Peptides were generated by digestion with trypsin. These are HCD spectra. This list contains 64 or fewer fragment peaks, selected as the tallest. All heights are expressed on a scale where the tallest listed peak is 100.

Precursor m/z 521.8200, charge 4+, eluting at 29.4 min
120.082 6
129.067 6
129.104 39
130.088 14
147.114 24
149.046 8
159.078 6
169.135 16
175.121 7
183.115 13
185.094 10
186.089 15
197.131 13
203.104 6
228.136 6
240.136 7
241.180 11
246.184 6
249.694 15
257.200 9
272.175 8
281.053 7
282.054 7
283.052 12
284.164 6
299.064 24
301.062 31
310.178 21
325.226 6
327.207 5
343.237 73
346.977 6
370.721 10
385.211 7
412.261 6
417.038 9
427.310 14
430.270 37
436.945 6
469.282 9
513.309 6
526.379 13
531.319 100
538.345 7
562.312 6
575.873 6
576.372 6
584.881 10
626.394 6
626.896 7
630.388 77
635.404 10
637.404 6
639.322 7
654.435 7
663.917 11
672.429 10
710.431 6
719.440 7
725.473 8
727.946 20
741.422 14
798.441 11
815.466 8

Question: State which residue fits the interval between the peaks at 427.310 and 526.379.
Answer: Gap of 99.069 observed, consistent with residue mass 99.068 for valine (V).

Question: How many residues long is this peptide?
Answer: It has 20 residues.

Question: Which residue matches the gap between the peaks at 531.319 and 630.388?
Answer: That is a gap of 99.069, so it matches valine (V) (residue mass 99.068).

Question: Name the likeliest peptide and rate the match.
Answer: KKAVVQAKLTTTGQVTSPVK
Match confidence: 99%

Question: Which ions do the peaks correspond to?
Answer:
m/z 129.104: b2++
m/z 130.088: y1-NH3
m/z 147.114: y1
m/z 159.078: int(TG)
m/z 169.135: int(PV-CO)
m/z 185.094: int(SP)
m/z 186.089: int(GQ)
m/z 197.131: int(PV)
m/z 203.104: int(TT)
m/z 228.136: int(VQ)
m/z 246.184: y2
m/z 257.200: b2
m/z 284.164: int(SPV)
m/z 325.226: y3-H2O
m/z 327.207: int(VVQ)
m/z 343.237: y3
m/z 370.721: y7-H2O++
m/z 385.211: int(VTSP)
m/z 412.261: y4-H2O
m/z 427.310: b4
m/z 430.270: y4
m/z 513.309: y5-H2O
m/z 526.379: b5
m/z 531.319: y5
m/z 575.873: b11-H2O++
m/z 576.372: b11-NH3++
m/z 584.881: b11++
m/z 626.394: b12-H2O++
m/z 626.896: b12-NH3++
m/z 630.388: y6
m/z 635.404: b12++
m/z 637.404: b6-NH3
m/z 654.435: b6
m/z 663.917: b13++
m/z 725.473: b7
m/z 727.946: b14++
m/z 741.422: y7-NH3
m/z 798.441: y8-NH3
m/z 815.466: y8

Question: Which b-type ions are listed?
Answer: b2, b4, b5, b6, b7, b11, b12, b13 and b14.